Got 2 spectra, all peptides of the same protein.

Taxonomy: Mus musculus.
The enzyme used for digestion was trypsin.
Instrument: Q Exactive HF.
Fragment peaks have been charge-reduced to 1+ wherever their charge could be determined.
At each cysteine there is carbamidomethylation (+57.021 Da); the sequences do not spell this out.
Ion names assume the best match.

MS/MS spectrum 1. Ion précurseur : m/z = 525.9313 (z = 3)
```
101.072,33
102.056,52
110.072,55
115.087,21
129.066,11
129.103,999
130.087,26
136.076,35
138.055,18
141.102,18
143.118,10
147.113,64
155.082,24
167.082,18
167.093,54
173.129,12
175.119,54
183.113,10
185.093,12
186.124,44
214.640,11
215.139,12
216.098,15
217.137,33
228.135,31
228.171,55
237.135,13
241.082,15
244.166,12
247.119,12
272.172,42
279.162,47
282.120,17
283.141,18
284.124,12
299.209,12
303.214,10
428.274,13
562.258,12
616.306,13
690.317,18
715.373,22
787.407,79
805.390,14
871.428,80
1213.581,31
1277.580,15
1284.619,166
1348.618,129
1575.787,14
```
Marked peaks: 1284.619 is y11-CH4SO, 1348.618 is y11, 787.407 is y6, 228.171 is b2, 175.119 is y1, 102.056 is imm(E), 279.162 is y4^2, 272.172 is y2, 1213.581 is y10-CH4SO, 141.102 is b3-H2O^2, 1277.580 is y10, 1575.787 is precursor, 428.274 is y3, 299.209 is b3, 214.640 is y3^2
Candidate peptides:
- VKAM[+15.9949]EVDTEERPR | 99%

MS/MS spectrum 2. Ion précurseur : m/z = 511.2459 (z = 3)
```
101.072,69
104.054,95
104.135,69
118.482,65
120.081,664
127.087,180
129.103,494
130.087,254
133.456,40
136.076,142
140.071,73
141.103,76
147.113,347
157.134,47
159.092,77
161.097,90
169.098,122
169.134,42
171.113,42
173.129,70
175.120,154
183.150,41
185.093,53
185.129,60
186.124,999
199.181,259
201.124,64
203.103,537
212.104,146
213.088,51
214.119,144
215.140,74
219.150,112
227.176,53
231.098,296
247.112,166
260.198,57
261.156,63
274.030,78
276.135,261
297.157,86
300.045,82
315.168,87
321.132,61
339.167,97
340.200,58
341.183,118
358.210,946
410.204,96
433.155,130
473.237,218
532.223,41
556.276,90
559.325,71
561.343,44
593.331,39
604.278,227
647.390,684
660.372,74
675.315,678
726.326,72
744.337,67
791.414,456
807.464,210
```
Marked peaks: 358.210 is y3, 675.315 is y6, 129.103 is y1-H2O, 147.113 is y1, 130.087 is y1-NH3, 604.278 is y5, 473.237 is y4, 341.183 is y3-NH3, 339.167 is b3-NH3, 410.204 is b4-NH3, 104.054 is imm(M), 556.276 is b5, 726.326 is b7-H2O, 101.072 is a1, 744.337 is b7, 261.156 is y2, 340.200 is y3-H2O
Candidate peptides:
- QNLAEMGLAMDPNK | 99%

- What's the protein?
  Nucleolar protein 16 (Nop16, Q9CPT5).

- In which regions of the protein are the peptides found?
  QNLAEMGLAMDPNK (51-64), VKAMEVDTEERPR (73-85).

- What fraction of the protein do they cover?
  15% of the protein: 27 of 178 residues.